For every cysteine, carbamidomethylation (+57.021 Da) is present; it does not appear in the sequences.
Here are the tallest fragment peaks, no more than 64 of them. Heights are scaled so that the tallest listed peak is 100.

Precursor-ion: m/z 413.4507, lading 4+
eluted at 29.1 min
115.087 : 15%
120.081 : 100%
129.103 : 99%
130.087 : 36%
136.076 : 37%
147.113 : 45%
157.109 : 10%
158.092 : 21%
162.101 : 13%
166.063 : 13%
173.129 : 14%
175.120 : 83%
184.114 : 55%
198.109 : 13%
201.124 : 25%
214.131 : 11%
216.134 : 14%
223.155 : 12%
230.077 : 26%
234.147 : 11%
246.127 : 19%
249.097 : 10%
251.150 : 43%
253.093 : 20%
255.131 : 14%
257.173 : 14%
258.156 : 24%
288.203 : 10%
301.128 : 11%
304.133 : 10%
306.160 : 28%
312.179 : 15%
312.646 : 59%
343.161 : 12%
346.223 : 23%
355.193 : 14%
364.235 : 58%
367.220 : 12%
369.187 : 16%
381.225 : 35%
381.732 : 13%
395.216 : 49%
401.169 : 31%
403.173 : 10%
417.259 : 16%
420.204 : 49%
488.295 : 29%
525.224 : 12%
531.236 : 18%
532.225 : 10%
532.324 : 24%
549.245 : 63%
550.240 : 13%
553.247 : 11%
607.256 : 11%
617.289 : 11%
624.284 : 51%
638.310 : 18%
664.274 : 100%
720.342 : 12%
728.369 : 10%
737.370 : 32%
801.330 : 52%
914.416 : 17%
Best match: RTHNDIIHN[+0.9840]ENMR
Probability: 99%
Next best: none found
Chemical formula: C66H107N25O23S; Theoretical neutral mass: 1649.7692 Da; Precursor error: +2.7 ppm; Intensity explained: 55%; Observed mass: 1649.774 Da; Residues whose order the peaks leave open: R1-T2
Peak labels:
ion	m/z
y1	175.120
y2	306.160
y3	420.204
y4	549.245
y5	664.274
y6	801.330
y6(2+)	401.169
y7	914.416
b2	258.156
b3	395.216
b3(2+)	198.109
b4(2+)	255.131
b5	624.284
b5(2+)	312.646
b6	737.370
b6(2+)	369.187
y1-H2O	157.109
y1-NH3	158.092
y3-NH3	403.173
y4-H2O	531.236
b4-H2O(2+)	246.127
b5-NH3	607.256
b5-NH3(2+)	304.133
b6-NH3	720.342
a3	367.220
internal IH-CO	223.155
internal ND	230.077
internal IH	251.150
internal HN[+0.9840]	253.093
internal NDI	343.161
internal IIH	364.235

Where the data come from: Biological source: Homo sapiens. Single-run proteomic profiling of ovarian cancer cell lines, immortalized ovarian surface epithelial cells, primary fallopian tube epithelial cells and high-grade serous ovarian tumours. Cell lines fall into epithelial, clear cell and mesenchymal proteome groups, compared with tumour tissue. Experimental condition: material: cell line; strain: OVCAR5. Enzyme used for proteolysis: trypsin. For these spectra the fragmentation method was HCD.